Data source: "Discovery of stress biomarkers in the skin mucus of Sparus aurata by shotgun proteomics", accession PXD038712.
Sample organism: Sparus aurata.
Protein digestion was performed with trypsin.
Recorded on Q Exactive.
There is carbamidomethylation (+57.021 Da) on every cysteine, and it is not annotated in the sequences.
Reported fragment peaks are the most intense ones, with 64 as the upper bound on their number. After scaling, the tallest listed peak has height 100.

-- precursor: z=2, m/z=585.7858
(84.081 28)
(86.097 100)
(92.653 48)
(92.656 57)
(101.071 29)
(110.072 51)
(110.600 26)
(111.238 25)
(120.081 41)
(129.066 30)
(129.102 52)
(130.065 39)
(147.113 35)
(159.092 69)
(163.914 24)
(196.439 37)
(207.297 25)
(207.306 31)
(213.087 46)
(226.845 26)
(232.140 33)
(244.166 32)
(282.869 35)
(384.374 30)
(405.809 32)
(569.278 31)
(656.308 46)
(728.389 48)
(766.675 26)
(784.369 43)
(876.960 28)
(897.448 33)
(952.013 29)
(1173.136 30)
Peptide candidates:
1) WSLQSEAHGR, 0.99
Mods: none
Molecular formula: C50H75N17O16
Theoretical neutral mass: 1169.5578 Da
Error: -0.6 ppm
Bond coverage: 5 of 9
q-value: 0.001
Protein: Fascin (FSCN1, A0A671WDE7)
Taxon: Sparus aurata
Neutral mass: 1169.557 Da
Ion assignments: immonium L/I = 86.10, immonium Q = 101.07, immonium H = 110.07, immonium W = 159.09, y2 = 232.14, y5 = 569.28, y6 = 656.31, y7 = 784.37, y8 = 897.45